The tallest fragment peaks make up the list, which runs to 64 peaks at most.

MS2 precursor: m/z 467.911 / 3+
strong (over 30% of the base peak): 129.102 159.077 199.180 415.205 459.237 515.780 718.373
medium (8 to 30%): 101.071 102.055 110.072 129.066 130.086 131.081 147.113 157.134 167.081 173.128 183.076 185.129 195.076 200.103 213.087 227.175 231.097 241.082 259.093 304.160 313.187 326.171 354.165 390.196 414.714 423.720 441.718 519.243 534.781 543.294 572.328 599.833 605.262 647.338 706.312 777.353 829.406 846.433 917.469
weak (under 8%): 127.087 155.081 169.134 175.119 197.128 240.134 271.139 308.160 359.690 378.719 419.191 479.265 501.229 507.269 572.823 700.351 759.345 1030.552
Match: EEILAQAKENEK
Certainty: high, 99%
Alternatives: nothing close
Mods: none | Theoretical neutral mass: 1400.7147 Da | Bond coverage: 9 of 11 | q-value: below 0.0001 | Order not shown by the fragments: N10-E11
Peak identities: imm Q = 101.07 | a1+ = 102.06 | y1-H2O+ = 129.10 | y1-NH3+ = 130.09 | y1+ = 147.11 | int(LA-CO) = 157.13 | int(LA) = 185.13 | int(IL-CO) = 199.18 | int(AQ) = 200.10 | int(IL) = 227.18 | a2+ = 231.10 | b2-H2O+ = 241.08 | b2+ = 259.09 | int(AQA) = 271.14 | int(LAQ) = 313.19 | b3-H2O+ = 354.17 | y6++ = 359.69 | y3+ = 390.20 | y7-H2O++ = 414.71 | y7-NH3++ = 415.21 | y7++ = 423.72 | y8++ = 459.24 | y4-H2O+ = 501.23 | y9-NH3++ = 507.27 | y9++ = 515.78 | y4+ = 519.24 | y10++ = 572.33 | y5+ = 647.34 | y6+ = 718.37 | y7-NH3+ = 829.41 | y7+ = 846.43 | y8+ = 917.47 | y9+ = 1030.55

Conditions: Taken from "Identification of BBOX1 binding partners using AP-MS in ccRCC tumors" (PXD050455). The biological material was derived from Homo sapiens. Sample conditions: material: cell-derived xenograft tumor; extract: HA-agarose immunoprecipitate, tryptic digest. Enzymatic digestion was performed using trypsin. Peptides were fragmented with HCD and the spectra were recorded on Q Exactive HF.